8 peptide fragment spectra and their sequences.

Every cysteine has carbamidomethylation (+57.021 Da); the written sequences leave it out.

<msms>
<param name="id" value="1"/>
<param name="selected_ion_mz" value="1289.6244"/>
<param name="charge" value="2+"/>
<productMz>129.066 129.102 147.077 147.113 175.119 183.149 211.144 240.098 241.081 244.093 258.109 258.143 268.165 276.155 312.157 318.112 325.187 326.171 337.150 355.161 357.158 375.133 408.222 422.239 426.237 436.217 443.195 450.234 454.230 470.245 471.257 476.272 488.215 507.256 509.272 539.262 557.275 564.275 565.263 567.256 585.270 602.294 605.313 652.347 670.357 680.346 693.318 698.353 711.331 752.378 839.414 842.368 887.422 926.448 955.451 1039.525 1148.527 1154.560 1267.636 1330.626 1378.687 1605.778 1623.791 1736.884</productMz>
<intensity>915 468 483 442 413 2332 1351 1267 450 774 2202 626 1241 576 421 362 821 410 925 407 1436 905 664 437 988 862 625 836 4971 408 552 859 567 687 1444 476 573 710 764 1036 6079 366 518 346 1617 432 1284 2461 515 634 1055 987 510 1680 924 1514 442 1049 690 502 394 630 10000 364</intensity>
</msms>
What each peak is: y1 (147.113); y2 (276.155); y4 (476.272); y5 (605.313); y6 (752.378); y7 (839.414); y8 (926.448); y9 (1039.525); y10 (1154.560); y11 (1267.636); y12++ (698.353); y14 (1623.791); y15 (1736.884); b2 (258.109); b3 (355.161); b7 (711.331); b8 (842.368); b9 (955.451); y1-H2O (129.102); y2-H2O (258.143); y12-NH3 (1378.687); y14-H2O (1605.778); b2-H2O (240.098); b2-NH3 (241.081); b3-H2O (337.150); b4-H2O (450.234); b5-H2O (507.256); b6-H2O (564.275); b6-NH3 (565.263); b7-H2O (693.318); internal-PL-CO (183.149); internal-PL (211.144); internal-GGE (244.093); internal-PLG (268.165); internal-GEM (318.112); internal-PLGG (325.187); internal-PMQ (357.158); internal-GGEM (375.133); internal-PLGGE (454.230); internal-IPMQ (470.245); internal-MQLD (488.215); internal-PMQLD (585.270)
Candidates, best first:
- EQPLGGEMIPMQLDLSSFESIEK: very high, 99%

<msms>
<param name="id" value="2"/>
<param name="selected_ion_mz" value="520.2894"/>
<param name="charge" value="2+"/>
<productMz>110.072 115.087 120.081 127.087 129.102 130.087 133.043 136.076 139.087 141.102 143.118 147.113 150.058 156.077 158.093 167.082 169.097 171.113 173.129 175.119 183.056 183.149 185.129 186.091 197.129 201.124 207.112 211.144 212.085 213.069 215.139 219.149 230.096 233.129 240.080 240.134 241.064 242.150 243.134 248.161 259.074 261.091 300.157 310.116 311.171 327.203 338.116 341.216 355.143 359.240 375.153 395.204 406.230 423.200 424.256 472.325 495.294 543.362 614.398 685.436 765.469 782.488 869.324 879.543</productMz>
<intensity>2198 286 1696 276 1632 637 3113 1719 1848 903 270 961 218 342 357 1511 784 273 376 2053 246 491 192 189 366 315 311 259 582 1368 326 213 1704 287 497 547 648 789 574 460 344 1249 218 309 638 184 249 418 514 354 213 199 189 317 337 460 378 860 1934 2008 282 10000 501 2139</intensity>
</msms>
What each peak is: y1 (175.119); y3 (359.240); y4 (472.325); y5 (543.362); y6 (614.398); y7 (685.436); y8 (782.488); y9 (879.543); b3 (355.143); y1-NH3 (158.093); y8-NH3 (765.469); b2-H2O (240.080); a1 (133.043); a2 (230.096); internal-PA-CO (141.102); internal-PA (169.097); internal-AL (185.129); internal-PAA (240.134); internal-PAAA (311.171); internal-AAAL (327.203); internal-PAAAL (424.256); internal-PAAALA (495.294)
Candidates, best first:
- CPPAAALALR: very high, 99%

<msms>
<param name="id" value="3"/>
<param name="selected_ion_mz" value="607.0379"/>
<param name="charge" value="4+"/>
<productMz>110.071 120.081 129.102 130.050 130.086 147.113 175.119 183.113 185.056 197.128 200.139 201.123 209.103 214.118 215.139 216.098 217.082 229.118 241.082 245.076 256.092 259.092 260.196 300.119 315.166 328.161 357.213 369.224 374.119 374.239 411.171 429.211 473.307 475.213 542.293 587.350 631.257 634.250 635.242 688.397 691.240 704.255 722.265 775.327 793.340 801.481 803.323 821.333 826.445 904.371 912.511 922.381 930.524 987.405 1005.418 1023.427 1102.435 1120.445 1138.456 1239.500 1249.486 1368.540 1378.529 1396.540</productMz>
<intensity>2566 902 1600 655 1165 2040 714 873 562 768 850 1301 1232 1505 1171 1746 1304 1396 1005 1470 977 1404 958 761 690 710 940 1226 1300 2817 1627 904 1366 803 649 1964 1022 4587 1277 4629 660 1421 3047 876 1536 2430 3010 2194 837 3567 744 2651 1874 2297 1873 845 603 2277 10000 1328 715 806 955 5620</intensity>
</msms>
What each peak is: y1 (147.113); y2 (260.196); y3 (374.239); y4 (473.307); y5 (587.350); y6 (688.397); y7 (801.481); y8 (930.524); b2 (209.103); b6 (722.265); b7 (821.333); b7++ (411.171); b8 (922.381); b9 (1023.427); b10 (1138.456); b11++ (634.250); b12 (1396.540); y1-H2O (129.102); y1-NH3 (130.086); y3-NH3 (357.213); y8-H2O (912.511); b6-H2O (704.255); b7-H2O (803.323); b8-H2O (904.371); b9-H2O (1005.418); b10-H2O (1120.445); b11-H2O (1249.486); b12-H2O (1378.529); a7 (793.340); a12 (1368.540); internal-VT-H2O (183.113); internal-LT-H2O (197.128); internal-VT (201.123); internal-NV (214.118); internal-LT (215.139); internal-TN (216.098); internal-TD (217.082); internal-EV (229.118); internal-EE-H2O (241.082); internal-DE (245.076); internal-EE (259.092); internal-TNV (315.166); internal-NVN (328.161); internal-DEE (374.119); internal-TNVN (429.211); H immonium (110.071)
Candidates, best first:
- HAEHCSVTTDEEVELTNVNIK: very high, 99%

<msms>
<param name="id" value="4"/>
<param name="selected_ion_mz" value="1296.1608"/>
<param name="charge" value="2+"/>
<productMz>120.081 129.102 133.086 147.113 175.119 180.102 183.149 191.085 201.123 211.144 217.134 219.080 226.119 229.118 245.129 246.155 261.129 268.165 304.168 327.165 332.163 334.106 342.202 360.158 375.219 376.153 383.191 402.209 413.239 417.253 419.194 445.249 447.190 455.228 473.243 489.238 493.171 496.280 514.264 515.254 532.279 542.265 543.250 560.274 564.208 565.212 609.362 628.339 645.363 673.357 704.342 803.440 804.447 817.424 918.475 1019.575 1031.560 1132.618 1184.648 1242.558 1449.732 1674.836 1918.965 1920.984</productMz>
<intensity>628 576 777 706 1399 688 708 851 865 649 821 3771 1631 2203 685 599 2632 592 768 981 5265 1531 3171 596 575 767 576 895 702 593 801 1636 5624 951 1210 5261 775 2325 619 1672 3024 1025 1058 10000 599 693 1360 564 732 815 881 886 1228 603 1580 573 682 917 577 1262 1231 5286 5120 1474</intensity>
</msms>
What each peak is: y1 (147.113); y3 (375.219); y6 (704.342); y7 (817.424); y8 (918.475); y9 (1031.560); y10 (1132.618); y13 (1449.732); y15 (1674.836); y17 (1918.965); b2 (229.118); b3 (342.202); b4 (489.238); b5 (560.274); b6 (673.357); y1-H2O (129.102); b5-H2O (542.265); b6-CH4SO (609.362); a2 (201.123); a5 (532.279); a6 (645.363); internal-IP-CO (183.149); internal-M(+15.99)A-CO (191.085); internal-IP (211.144); internal-PF-CO (217.134); internal-M(+15.99)A (219.080); internal-PQ (226.119); internal-PF (245.129); internal-PQT (327.165); internal-IM(+15.99)A (332.163); internal-LIM(+15.99)A (445.249); F immonium (120.081)
Candidates, best first:
- DLIM(+15.99)AIPFPQTSETLTLEEALDK: very high, 99%

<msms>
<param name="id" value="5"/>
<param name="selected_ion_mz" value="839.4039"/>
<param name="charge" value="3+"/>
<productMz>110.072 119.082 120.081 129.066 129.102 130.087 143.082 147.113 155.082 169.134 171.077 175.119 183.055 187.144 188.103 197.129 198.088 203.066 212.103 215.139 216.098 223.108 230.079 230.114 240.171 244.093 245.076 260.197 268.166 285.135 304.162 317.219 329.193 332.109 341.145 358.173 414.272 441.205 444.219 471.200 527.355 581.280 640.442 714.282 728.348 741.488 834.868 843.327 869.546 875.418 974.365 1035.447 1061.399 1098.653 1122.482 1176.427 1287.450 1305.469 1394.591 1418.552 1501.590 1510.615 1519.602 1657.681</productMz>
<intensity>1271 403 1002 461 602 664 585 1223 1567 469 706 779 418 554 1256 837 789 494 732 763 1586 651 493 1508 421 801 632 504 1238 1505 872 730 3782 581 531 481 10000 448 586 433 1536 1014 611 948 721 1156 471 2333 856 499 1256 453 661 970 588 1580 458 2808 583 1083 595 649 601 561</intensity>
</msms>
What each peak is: y1 (147.113); y2 (260.197); y3 (317.219); y4 (414.272); y5 (527.355); y6 (640.442); y7 (741.488); y8 (869.546); y10 (1098.653); b2 (285.135); b4 (471.200); b7 (714.282); b8 (843.327); b9 (974.365); b10 (1061.399); b11 (1176.427); b12 (1305.469); b13 (1418.552); b14 (1519.602); y1-H2O (129.102); y1-NH3 (130.087); b12-H2O (1287.450); b14-H2O (1501.590); internal-PG (155.082); internal-IT-CO (187.144); internal-IT-H2O (197.129); internal-SD (203.066); internal-TQ-H2O (212.103); internal-IT (215.139); internal-TQ (230.114); internal-GEG (244.093); internal-DE (245.076); internal-LPG (268.166); internal-SDE (332.109); internal-TQQ (358.173); H immonium (110.072); F immonium (120.081)
Candidates, best first:
- HFGEGGEEMSDEITQQTLLPGIK: very high, 99%

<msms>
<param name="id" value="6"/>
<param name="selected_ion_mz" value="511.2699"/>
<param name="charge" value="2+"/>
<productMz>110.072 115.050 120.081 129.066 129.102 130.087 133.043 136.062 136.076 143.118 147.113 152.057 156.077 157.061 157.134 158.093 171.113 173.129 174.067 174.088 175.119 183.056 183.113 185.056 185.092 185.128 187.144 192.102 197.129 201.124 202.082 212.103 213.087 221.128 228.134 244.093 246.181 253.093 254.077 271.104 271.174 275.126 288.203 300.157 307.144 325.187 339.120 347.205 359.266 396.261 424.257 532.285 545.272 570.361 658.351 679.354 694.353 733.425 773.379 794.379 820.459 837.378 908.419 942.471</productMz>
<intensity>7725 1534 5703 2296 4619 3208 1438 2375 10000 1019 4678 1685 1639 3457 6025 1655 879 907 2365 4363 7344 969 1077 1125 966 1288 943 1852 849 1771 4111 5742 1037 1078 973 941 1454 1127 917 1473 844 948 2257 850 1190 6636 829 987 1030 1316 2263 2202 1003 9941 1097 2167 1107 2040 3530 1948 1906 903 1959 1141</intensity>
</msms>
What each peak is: y1 (147.113); y2 (246.181); y3 (359.266); y5 (570.361); y6 (733.425); y7 (820.459); b2 (202.082); y1-H2O (129.102); y1-NH3 (130.087); b2-NH3 (185.056); b3-H2O (271.104); a2 (174.088); internal-PNL (325.187); internal-PNLV (424.257); Y immonium (136.076)
Candidates, best first:
- NSSYPNLVK: very high, 99%

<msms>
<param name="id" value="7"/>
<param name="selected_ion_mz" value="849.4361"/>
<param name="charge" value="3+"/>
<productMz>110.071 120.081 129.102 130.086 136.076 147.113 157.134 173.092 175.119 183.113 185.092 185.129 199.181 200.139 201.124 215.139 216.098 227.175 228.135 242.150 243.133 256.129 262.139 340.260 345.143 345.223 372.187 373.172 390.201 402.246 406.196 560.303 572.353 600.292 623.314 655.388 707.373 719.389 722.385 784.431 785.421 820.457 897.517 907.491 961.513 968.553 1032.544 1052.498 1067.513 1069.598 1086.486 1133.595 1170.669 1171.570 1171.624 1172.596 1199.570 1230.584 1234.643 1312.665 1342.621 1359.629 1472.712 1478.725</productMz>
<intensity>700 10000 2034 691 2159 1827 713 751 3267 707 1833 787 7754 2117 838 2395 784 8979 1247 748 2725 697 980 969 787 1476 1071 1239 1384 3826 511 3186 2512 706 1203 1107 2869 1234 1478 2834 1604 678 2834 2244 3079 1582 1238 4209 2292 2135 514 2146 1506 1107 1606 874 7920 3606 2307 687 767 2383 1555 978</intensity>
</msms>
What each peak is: y1 (175.119); y3 (345.223); y4 (402.246); y6 (572.353); y7 (719.389); y9 (961.513); y10 (1032.544); y11 (1133.595); y12 (1234.643); b2 (227.175); b6 (623.314); b7 (722.385); b11 (1052.498); b12 (1199.570); b12++ (600.292); b13 (1312.665); y7-CH4SO (655.388); y8-CH4SO (784.431); y9-CH4SO (897.517); y10-CH4SO (968.553); y11-CH4SO (1069.598); a2 (199.181); a12 (1171.570); internal-AI-CO (157.134); internal-TA (173.092); internal-LS-H2O (183.113); internal-AI (185.129); internal-LS (201.124); internal-IT (215.139); internal-GIG (228.135); internal-IE (243.133); internal-VSEG (373.172); H immonium (110.071); F immonium (120.081)
Candidates, best first:
- LLSGHDVSEGGFITTAIEM(+15.99)GIGGIR: very high, 99%

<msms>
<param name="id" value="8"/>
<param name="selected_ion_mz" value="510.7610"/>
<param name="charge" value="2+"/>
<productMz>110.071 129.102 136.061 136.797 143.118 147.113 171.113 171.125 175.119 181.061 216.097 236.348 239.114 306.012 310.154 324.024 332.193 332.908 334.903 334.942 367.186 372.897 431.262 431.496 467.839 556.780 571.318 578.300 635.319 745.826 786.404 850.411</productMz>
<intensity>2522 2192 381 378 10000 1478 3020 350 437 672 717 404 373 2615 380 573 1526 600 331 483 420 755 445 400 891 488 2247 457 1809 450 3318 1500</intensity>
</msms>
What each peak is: y1 (147.113); y3 (332.193); y4 (431.262); y5 (578.300); y6 (635.319); y8 (850.411); b2 (171.113); y1-H2O (129.102); y6-CH4SO (571.318); a2 (143.118); internal-SQ (216.097)
Candidates, best first:
- AVSQGM(+15.99)VGQK: very high, 99%

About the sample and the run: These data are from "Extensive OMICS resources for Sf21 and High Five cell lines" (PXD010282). Species listed for the study: Spodoptera frugiperda and Trichoplusia ni. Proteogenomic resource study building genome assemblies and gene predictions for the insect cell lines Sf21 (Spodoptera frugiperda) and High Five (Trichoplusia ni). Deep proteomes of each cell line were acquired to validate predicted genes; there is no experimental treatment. Proteolytic enzyme: trypsin. Processing: isotope clusters collapsed and converted to charge 1; other peaks left as measured.